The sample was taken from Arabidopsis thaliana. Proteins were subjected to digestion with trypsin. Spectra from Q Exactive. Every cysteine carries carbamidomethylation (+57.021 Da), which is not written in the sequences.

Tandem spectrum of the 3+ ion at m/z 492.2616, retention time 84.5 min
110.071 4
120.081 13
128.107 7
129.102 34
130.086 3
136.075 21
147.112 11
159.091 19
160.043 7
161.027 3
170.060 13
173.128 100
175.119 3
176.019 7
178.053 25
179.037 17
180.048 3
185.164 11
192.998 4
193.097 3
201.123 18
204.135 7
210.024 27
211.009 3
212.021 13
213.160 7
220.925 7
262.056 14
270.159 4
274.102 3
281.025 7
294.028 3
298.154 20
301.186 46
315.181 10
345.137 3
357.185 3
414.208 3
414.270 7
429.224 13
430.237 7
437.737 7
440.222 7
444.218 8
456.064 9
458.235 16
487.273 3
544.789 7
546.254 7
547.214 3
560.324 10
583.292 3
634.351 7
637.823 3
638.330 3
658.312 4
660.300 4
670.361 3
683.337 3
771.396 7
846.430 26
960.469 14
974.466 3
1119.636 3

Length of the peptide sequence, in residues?
Number of residues: 13.

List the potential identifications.
TVWKNPDGYLPGK
Certainty: firm

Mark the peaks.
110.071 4 ?
120.081 13 ?
128.107 7 ?
129.102 34 y1-H2O
130.086 3 y1-NH3
136.075 21 immonium Y
147.112 11 y1
159.091 19 immonium W
160.043 7 ?
161.027 3 ?
170.060 13 ?
173.128 100 a2
175.119 3 ?
176.019 7 ?
178.053 25 ?
179.037 17 ?
180.048 3 ?
185.164 11 ?
192.998 4 ?
193.097 3 ?
201.123 18 b2
204.135 7 y2
210.024 27 ?
211.009 3 ?
212.021 13 ?
213.160 7 ?
220.925 7 ?
262.056 14 ?
270.159 4 ?
274.102 3 ?
281.025 7 ?
294.028 3 ?
298.154 20 ?
301.186 46 y3
315.181 10 internal-WK
345.137 3 ?
357.185 3 ?
414.208 3 ?
414.270 7 y4
429.224 13 internal-WKN
430.237 7 ?
437.737 7 ?
440.222 7 ?
444.218 8 ?
456.064 9 ?
458.235 16 ?
487.273 3 ?
544.789 7 y10^2
546.254 7 internal-PDGYL
547.214 3 ?
560.324 10 ?
583.292 3 ?
634.351 7 y6
637.823 3 y11^2
638.330 3 y11^2+i
658.312 4 ?
660.300 4 ?
670.361 3 ?
683.337 3 ?
771.396 7 ?
846.430 26 y8
960.469 14 y9
974.466 3 ?
1119.636 3 ?